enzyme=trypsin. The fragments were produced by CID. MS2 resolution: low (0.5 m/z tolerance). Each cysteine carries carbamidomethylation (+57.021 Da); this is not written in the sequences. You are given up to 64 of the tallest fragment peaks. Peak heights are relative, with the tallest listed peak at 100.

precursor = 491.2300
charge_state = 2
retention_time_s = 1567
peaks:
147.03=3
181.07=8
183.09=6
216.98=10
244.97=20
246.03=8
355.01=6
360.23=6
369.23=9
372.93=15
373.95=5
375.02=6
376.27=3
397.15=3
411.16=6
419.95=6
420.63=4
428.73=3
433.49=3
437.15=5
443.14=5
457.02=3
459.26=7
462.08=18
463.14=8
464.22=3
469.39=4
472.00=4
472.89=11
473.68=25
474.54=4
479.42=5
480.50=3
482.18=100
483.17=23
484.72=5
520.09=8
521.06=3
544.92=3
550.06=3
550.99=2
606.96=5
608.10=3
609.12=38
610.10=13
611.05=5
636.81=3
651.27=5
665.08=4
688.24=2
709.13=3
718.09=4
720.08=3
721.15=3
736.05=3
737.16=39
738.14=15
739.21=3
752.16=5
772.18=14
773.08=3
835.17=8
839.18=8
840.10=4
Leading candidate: DEQFSEVK
Match confidence: 99%
Mods: none
Elemental formula: C42H64N10O17
Precursor error: +0.4 ppm
Cleavages seen: 6 of 7
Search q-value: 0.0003
Ions assigned:
y1 147.03
y2 246.03
y3 375.02
y4 462.08
y5 609.12
y6 737.16
y6++ 369.23
b2 244.97
b3 372.93
b4 520.09
b6 736.05
b7 835.17
b3-H2O 355.01
b6-H2O 718.09
a2 216.98
p-H2O++ 482.18
b3 13C 373.95
b4 13C 521.06
y5 13C 610.10
y6 13C 738.14